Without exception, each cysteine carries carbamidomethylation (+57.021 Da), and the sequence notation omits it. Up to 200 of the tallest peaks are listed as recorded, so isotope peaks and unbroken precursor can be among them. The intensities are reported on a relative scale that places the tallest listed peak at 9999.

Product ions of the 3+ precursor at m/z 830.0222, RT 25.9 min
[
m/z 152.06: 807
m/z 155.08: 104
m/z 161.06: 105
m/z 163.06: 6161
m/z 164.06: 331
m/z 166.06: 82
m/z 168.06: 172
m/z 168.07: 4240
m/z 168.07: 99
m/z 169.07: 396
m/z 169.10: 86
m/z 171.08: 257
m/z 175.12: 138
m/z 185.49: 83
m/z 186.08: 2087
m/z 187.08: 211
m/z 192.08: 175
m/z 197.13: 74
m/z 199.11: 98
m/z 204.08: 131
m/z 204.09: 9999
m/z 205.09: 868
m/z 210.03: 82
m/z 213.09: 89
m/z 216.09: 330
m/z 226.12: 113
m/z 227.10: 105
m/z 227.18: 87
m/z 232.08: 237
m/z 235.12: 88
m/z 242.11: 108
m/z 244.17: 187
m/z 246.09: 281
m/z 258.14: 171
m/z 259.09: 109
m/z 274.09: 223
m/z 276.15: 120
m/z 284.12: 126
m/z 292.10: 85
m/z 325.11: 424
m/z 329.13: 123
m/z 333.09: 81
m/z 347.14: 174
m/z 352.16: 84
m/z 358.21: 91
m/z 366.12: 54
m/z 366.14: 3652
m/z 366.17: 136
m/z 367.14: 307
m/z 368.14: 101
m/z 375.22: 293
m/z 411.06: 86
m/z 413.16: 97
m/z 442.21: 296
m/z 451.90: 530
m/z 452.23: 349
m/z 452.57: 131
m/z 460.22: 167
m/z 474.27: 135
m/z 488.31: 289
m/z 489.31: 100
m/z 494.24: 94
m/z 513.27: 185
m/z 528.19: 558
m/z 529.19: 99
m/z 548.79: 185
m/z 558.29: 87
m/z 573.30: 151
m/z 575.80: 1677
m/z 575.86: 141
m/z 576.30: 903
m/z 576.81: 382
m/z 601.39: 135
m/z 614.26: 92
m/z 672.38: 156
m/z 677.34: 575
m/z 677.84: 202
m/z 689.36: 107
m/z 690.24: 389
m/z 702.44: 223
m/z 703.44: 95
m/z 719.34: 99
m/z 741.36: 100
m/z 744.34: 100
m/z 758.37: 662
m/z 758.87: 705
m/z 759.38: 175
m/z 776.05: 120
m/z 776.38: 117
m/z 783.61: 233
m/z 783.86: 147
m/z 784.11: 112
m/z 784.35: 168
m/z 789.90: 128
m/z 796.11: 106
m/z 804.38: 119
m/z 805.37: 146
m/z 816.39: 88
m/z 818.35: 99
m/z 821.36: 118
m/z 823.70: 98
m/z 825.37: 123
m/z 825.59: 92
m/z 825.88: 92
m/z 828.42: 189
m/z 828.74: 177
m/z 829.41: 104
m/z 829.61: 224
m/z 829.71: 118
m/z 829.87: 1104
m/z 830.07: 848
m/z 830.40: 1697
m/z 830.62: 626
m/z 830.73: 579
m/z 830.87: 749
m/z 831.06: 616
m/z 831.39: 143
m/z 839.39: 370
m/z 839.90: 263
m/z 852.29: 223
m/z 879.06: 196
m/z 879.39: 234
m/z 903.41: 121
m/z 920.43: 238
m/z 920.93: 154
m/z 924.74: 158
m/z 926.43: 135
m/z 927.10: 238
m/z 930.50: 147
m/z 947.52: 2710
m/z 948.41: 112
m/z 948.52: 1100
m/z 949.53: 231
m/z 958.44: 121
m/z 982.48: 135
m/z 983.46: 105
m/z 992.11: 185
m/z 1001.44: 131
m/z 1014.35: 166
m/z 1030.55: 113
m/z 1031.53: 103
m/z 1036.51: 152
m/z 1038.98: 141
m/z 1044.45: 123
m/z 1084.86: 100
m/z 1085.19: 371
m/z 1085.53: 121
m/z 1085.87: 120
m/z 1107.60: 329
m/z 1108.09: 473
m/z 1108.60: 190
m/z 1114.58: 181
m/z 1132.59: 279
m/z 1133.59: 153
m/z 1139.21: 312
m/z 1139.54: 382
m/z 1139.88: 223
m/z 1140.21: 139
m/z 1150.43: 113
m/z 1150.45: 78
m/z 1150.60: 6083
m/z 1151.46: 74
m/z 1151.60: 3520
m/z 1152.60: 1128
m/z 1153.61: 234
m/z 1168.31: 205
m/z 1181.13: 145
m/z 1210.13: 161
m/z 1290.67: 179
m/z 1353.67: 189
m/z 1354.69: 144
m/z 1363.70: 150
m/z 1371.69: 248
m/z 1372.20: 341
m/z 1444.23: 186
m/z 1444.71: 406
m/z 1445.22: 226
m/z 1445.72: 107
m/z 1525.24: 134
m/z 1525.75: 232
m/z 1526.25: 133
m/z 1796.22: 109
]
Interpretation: N[+1540.5285]MTLLVEK
Assignment confidence: 0.90
Monoisotopic mass: 2487.0443 Da; Intensity explained: 60%; Bonds covered: 5 of 7; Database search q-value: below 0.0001; Residues whose order the peaks leave open: N1-M2, E7-K8
Assigned peaks: HexNAc-2H2O oxonium = 168.07; HexNAc-2H2O oxonium M+1 = 169.07; HexNAc-H2O oxonium = 186.08; HexNAc-H2O oxonium M+1 = 187.08; HexNAc oxonium = 204.09; HexNAc oxonium M+1 = 205.09; internal LL = 227.18; b2 = 246.09; y2-H2O = 258.14; y2 = 276.15; b3-H2O = 329.13; b3 = 347.14; HexHexNAc oxonium = 366.14; HexHexNAc oxonium M+1 = 367.14; HexHexNAc oxonium M+2 = 368.14; y3 = 375.22; b4-H2O = 442.21; Y2+++ = 451.90; Y2+++ M+1 = 452.23; Y2+++ M+2 = 452.57; b4 = 460.22; Y0++ = 474.27; y4 = 488.31; y4 M+1 = 489.31; Hex2HexNAc oxonium = 528.19; Hex2HexNAc oxonium M+1 = 529.19; b5 = 573.30; Y1++ = 575.80; Y1++ M+1 = 576.30; Y1++ M+2 = 576.81; y5 = 601.39; b6 = 672.38; Y2++ = 677.34; Y2++ M+1 = 677.84; y6 = 702.44; y6 M+1 = 703.44; Y3++ = 758.37; Y3++ M+1 = 758.87; Y3++ M+2 = 759.38; Y4++ = 839.39; Y4++ M+1 = 839.90; Y5++ = 920.43; Y5++ M+1 = 920.93; Y0 = 947.52; Y0 M+1 = 948.52; Y0 M+2 = 949.53; Y1 = 1150.60; Y1 M+1 = 1151.60; Y1 M+2 = 1152.60; Y1 M+3 = 1153.61; Y2 = 1353.67

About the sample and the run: Enzyme used for proteolysis: trypsin. Ions fragmented via HCD.